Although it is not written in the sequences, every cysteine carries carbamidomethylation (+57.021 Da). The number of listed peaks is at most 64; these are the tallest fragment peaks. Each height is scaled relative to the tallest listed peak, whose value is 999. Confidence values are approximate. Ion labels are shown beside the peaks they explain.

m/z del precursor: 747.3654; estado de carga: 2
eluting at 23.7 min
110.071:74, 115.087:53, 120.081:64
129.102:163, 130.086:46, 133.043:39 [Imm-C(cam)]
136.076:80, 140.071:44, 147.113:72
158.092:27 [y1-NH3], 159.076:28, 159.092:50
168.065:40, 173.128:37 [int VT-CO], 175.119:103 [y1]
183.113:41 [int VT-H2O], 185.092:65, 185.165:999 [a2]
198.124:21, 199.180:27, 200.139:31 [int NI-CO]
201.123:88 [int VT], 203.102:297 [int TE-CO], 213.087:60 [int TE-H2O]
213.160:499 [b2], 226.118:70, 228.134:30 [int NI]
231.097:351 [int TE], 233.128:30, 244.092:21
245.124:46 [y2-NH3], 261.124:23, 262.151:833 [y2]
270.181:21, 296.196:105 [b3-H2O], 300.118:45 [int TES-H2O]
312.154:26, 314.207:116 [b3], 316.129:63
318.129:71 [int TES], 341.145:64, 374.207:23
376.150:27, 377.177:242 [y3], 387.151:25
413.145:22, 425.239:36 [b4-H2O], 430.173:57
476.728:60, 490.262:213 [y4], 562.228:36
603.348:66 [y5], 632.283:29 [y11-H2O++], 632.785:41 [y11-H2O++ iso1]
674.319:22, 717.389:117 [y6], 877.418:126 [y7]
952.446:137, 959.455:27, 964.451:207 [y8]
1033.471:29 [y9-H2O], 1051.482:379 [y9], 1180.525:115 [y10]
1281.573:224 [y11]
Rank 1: LVTESSCNIIDSR [99%]
Calculated monoisotopic mass: 1492.7192 Da
Backbone bonds with an ion: 11 of 12
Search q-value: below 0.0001
Measured neutral mass: 1492.716 Da
Residues whose order the peaks leave open: L1-V2

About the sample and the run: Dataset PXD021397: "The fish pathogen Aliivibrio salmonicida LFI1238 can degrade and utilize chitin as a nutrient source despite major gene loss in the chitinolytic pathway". This one is from Aliivibrio salmonicida LFI1238. Sample conditions: strain: LFI1238; medium: minimal medium with 1% beta-chitin as sole carbon source; time: mid-exponential phase. The protein sample was treated with trypsin for digestion. Spectra were recorded on Q Exactive using HCD fragmentation.